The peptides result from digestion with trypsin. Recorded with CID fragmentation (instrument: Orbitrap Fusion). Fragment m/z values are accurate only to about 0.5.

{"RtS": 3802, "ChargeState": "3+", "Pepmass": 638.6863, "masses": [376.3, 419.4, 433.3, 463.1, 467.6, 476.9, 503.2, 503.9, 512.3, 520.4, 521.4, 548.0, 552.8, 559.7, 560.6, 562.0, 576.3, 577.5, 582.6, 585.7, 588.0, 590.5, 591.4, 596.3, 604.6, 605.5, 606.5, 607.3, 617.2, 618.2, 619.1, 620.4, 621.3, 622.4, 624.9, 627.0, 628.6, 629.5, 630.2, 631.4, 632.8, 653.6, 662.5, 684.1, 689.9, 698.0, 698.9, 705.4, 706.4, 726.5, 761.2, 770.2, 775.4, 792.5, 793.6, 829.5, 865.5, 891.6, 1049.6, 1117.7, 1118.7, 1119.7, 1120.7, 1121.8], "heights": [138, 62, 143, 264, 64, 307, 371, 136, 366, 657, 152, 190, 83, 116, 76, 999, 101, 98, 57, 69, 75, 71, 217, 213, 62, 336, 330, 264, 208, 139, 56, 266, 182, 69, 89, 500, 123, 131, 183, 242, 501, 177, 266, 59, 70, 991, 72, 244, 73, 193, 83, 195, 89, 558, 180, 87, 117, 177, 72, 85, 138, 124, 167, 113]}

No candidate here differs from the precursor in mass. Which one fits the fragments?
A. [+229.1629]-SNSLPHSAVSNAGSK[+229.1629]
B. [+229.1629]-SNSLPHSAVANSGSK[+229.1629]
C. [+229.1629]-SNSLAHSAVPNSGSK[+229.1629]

Candidate A, [+229.1629]-SNSLPHSAVSNAGSK[+229.1629].

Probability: 0.99
What each peak is:
y1+ 376.3
b6++ 433.3
b7++ 476.9
b8-H2O++ or y3-NH3+ 503.2
b8++ 512.3
y3+ 520.4
y3+ M+1 521.4
b9-H2O++ 552.8
b9++ 562.0
y4+ 591.4
b10-H2O++ 596.3
b10++ 605.5
b4+ 631.4
prec-H2O+++ 632.8
b11++ 662.5
b12++ 698.0
y5+ 705.4
y5+ M+1 706.4
b13++ 726.5
b14++ 770.2
y6-NH3+ 775.4
y6+ 792.5
y6+ M+1 793.6
b6+ 865.5
y7+ 891.6
y9+ 1049.6